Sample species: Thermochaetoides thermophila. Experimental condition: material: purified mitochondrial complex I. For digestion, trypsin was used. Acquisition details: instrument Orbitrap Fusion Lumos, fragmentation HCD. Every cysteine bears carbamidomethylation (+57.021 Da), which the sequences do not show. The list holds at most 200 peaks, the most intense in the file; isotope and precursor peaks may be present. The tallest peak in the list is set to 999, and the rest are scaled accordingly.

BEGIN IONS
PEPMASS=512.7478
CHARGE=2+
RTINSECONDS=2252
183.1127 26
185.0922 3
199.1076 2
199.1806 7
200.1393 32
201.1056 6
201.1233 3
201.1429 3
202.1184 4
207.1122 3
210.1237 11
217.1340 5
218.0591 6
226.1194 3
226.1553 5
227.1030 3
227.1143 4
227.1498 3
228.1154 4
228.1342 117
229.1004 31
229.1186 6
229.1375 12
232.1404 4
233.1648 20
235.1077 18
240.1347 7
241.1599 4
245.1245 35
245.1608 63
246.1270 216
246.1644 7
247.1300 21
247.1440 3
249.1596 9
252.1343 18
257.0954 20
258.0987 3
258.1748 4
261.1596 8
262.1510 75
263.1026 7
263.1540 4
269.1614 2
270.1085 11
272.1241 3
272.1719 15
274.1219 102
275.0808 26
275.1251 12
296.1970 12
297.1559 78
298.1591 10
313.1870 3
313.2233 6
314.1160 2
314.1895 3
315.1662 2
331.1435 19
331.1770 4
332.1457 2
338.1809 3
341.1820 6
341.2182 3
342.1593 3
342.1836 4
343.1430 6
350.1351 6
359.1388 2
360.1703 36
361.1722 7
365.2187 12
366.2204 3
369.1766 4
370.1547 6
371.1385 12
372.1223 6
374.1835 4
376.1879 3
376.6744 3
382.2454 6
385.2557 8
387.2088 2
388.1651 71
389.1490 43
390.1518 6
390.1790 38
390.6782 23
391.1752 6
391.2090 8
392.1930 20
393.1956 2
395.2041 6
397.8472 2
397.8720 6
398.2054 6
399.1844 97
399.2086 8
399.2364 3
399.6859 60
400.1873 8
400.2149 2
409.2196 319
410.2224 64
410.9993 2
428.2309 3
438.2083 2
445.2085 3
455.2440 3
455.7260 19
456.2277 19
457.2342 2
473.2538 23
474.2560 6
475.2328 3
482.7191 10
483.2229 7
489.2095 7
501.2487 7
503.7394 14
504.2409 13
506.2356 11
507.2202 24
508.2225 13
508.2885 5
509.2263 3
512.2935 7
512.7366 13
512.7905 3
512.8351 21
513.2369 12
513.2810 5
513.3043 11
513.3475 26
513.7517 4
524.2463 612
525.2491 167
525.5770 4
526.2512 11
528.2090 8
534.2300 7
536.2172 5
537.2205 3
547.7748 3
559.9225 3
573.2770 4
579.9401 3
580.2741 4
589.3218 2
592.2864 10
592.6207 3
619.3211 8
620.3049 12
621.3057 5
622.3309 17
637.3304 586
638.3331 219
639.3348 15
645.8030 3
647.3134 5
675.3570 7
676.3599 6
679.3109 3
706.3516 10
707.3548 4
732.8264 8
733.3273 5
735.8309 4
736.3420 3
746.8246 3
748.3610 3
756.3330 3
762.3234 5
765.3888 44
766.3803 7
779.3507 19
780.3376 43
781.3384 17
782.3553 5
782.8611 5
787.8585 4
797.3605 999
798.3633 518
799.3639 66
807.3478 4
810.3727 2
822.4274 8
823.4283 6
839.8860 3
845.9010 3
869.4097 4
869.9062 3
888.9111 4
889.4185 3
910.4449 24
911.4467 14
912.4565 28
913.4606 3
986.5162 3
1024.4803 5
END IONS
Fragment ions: 797.3605 [y6]; 524.2463 [y4]; 637.3304 [y5]; 798.3633 [y6 13C]; 409.2196 [y3]; 638.3331 [y5 13C]; 246.1270 [IC-CO internal]; 525.2491 [y4 13C]; 228.1342 [b3]; 274.1219 [IC internal]; 399.1844 [y6(2+)]; 262.1510 [y2]; 388.1651 [b4]; 799.3639 [y6 13C2]; 410.2224 [y3 13C]; 399.6859 [y6(2+) 13C]; 389.1490 [CID internal]; 780.3376 [y6-NH3]; 390.1790 [y6-H2O(2+)]; 360.1703 [a4]; 245.1245 [y2-NH3]; 200.1393 [a3]; 910.4449 [y7]; 507.2202 [y4-NH3]; 390.6782 [y6-H2O(2+) 13C]; 473.2538 [a5]; 247.1300 [IC-CO internal 13C]; 392.1930 [y3-NH3]; 456.2277 [y7(2+) 13C]; 331.1435 [GIC internal]; 779.3507 [y6-H2O]; 455.7260 [y7(2+)]; 235.1077 [FS internal]; 781.3384 [y6-NH3 13C]; 639.3348 [y5 13C2]; 911.4467 [y7 13C]; 503.7394 [prec-H2O(2+)]; 504.2409 [prec-H2O(2+) 13C]; 508.2225 [y4-NH3 13C]; 229.1375 [b3 13C]; 275.1251 [IC internal 13C]; 620.3049 [y5-NH3]; 210.1237 [b3-H2O]; 526.2512 [y4 13C2]; 506.2356 [y4-H2O]; 391.2090 [y3-H2O]; 619.3211 [y5-H2O]; 400.1873 [y6(2+) 13C2]; 501.2487 [b5]; 263.1026 [DF internal]; 361.1722 [a4 13C]; 350.1351 [DFS internal]; 229.1186 [ID internal]; 474.2560 [a5 13C]; 390.1518 [CID internal 13C]; 370.1547 [b4-H2O]; 536.2172 [CIDF internal]; 621.3057 [y5-NH3 13C]; 263.1540 [y2 13C]; 207.1122 [FS-CO internal]; 201.1233 [ID-CO internal]; 537.2205 [CIDF internal 13C]; 376.1879 [IDF internal]; 201.1429 [a3 13C]; 475.2328 [y8-H2O(2+)]; 509.2263 [y4-NH3 13C2]; 387.2088 [ICI internal]; 393.1956 [y3-NH3 13C]; 332.1457 [GIC internal 13C]
Rank 1: GGICIDFSR
Match probability: 0.99
PTMs: only the fixed ones
Chemical formula: C43H69N13O14S
Theoretical neutral mass: 1023.4808 Da
Precursor mass error: +0.3 ppm
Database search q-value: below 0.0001
Protein match: D-lactate dehydrogenase (cytochrome) (CTHT_0073400, G0SHU4)
Residues whose order the peaks leave open: S8-R9